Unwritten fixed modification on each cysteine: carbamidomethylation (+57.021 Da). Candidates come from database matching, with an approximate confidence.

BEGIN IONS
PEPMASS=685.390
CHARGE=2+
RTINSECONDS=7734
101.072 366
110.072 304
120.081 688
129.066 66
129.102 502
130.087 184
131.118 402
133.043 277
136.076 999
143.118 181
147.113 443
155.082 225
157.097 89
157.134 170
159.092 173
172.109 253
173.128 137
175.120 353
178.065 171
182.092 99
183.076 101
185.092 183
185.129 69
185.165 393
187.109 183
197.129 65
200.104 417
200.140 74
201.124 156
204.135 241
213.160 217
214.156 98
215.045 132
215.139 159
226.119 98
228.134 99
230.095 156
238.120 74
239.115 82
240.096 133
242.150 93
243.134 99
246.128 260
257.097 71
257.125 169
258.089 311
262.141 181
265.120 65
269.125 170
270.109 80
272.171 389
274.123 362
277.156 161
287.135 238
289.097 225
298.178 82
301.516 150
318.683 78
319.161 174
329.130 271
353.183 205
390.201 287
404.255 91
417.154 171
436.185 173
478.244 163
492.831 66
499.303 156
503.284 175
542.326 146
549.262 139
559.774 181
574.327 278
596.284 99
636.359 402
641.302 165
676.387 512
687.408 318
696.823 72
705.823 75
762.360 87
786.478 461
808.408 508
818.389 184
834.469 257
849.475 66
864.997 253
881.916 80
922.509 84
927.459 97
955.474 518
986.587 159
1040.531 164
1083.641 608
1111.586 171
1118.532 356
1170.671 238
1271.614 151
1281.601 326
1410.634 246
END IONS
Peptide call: QASPSIVIALAGN(+0.98)K (confidence 0.99)
Mods: deamidation on N13
Monoisotopic mass: 1368.7613 Da
Matched intensity: 31%
Cleavages seen: 11 of 13
Precursor neutral mass: 1368.765 Da
Residues whose order the peaks leave open: Q1-A2, S5-I6
Marked peaks: {"101.072": "a1", "129.102": "y1-H2O", "130.087": "y1-NH3", "147.113": "y1", "172.109": "a2", "182.092": "b2-H2O", "183.076": "b2-NH3", "200.104": "b2", "242.150": "int LAG", "262.141": "y2", "269.125": "b3-H2O", "270.109": "b3-NH3", "287.135": "b3", "298.178": "int PSI", "319.161": "y3", "390.201": "y4", "503.284": "y5", "542.326": "y11^2", "574.327": "y6", "676.387": "prec-H2O^2", "687.408": "y7", "786.478": "y8", "849.475": "b9-H2O", "986.587": "y10", "1083.641": "y11", "1170.671": "y12"}

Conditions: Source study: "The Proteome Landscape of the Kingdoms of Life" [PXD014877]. Recorded for this sample: organism: Gallus gallus; fraction: high-pH fraction 7. Proteins were cut into peptides with trypsin. Spectra were acquired by HCD fragmentation; the instrument was Q Exactive.